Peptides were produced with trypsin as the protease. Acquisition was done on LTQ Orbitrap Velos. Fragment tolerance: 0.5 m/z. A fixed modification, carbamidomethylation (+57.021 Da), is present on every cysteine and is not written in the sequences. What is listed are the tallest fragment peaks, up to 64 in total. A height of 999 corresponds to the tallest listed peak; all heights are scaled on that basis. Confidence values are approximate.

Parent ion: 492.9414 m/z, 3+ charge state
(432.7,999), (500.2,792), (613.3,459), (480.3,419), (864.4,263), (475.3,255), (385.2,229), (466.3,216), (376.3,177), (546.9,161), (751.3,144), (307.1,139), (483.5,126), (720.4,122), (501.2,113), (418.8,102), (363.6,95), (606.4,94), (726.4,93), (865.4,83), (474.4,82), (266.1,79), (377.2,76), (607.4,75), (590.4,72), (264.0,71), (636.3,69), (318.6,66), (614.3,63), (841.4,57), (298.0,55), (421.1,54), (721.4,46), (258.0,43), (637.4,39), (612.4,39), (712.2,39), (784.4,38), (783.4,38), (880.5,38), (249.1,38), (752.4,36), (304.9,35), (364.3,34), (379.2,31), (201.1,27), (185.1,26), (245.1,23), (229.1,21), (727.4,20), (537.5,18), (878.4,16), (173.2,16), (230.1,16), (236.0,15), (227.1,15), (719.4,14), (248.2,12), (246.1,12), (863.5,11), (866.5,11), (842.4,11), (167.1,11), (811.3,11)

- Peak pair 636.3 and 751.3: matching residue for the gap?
  The gap amounts to 115.0; the matching residue is aspartate (D) at residue mass 115.0.

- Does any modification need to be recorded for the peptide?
  Yes, modified as follows: a heavy SILAC label on R2 and a heavy SILAC label on R12.

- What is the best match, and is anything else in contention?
  VR(+10)PCIDLIDSLR(+10)
Match confidence: 99%

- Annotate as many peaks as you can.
  185.1 → y1
249.1 → b2-NH3
266.1 → b2
307.1 → y5(2+)
318.6 → b5(2+)
363.6 → y6(2+)
376.3 → b6(2+)
385.2 → y3
421.1 → y7(2+)
432.7 → b7(2+)
480.3 → b8-H2O(2+)
500.2 → y4
501.2 → y4 13C
546.9 → b9(2+)
590.4 → b10(2+)
606.4 → y10(2+)
613.3 → y5
614.3 → y5 13C
636.3 → b5
726.4 → y6
727.4 → y6 13C
751.3 → b6
752.4 → b6 13C
841.4 → y7
842.4 → y7 13C
864.4 → b7
865.4 → b7 13C

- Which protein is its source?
  Interferon-induced GTP-binding protein Mx2 (MX2, P20592), residues 97 to 108 (not unique: other genes encoding it, 1).

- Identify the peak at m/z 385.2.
  m/z 385.2, ion y3, the last 3 residues (SLR), charge 1+.